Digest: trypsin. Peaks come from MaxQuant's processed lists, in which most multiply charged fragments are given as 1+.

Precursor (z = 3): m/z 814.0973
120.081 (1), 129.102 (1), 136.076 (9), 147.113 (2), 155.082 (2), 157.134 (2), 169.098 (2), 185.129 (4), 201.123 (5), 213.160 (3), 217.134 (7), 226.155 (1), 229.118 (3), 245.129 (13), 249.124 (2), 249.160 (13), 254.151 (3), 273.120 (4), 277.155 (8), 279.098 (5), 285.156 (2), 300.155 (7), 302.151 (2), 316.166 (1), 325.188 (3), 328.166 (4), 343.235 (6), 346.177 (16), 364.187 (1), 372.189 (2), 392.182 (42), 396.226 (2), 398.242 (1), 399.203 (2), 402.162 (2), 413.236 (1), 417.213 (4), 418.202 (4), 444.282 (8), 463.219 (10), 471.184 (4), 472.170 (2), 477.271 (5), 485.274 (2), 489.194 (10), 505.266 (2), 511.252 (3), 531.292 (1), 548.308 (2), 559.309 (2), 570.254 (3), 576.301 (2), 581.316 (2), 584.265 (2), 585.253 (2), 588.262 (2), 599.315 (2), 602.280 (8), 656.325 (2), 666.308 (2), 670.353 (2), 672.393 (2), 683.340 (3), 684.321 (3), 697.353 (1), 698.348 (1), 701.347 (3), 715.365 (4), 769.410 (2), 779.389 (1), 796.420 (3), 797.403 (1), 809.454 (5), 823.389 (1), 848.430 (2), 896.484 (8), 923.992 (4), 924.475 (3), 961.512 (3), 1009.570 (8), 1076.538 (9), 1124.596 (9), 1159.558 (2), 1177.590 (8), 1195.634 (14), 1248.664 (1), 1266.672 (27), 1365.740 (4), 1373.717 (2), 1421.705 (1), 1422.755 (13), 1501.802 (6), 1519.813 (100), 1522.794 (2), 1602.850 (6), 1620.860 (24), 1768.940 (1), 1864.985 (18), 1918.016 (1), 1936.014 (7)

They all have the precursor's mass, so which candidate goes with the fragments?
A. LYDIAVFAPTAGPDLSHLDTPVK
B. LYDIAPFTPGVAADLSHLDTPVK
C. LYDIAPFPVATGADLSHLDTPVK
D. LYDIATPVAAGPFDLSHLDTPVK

B

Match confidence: secure
Annotated peaks: y15 at 1519.81 | b3 at 392.18 | y12 at 1266.67 | y16 at 1620.86 | y18 at 1864.99 | internal PFT at 346.18 | y11 at 1195.63 | a2 at 249.16 | y14 at 1422.76 | internal PF at 245.13 | internal YDIA at 463.22 | y10 at 1124.60 | imm. Y at 136.08 | y9 at 1009.57 | y4 at 444.28 | y8 at 896.48 | b2 at 277.16 | internal PF-CO at 217.13 | y19 at 1936.01 | internal DIA at 300.16 | y15-H2O at 1501.80 | y16-H2O at 1602.85 | y3 at 343.24 | internal LS at 201.12 | internal YD at 279.10 | a4 at 477.27 | y7 at 809.45 | y18-H2O++ at 923.99 | internal APFT at 417.21 | internal IA at 185.13 | internal PFT-H2O at 328.17 | y13 at 1365.74 | internal DI at 229.12 | internal PGV at 254.15 | y18-NH3++ at 924.48 | internal PGVA at 325.19 | internal PGVAAD at 511.25 | y6 at 672.39 | b4 at 505.27 | a5 at 548.31 | y5 at 559.31 | internal PFTPGV at 599.32 | internal PG at 155.08 | internal FT at 249.12 | internal IA-CO at 157.13 | y1 at 147.11 | b5 at 576.30 | internal AP at 169.10 | y7-H2O++ at 396.23 | y12-H2O at 1248.66 | internal APF at 316.17 | y1-H2O at 129.10 | imm. F at 120.08 | y19-H2O at 1918.02 | a3 at 364.19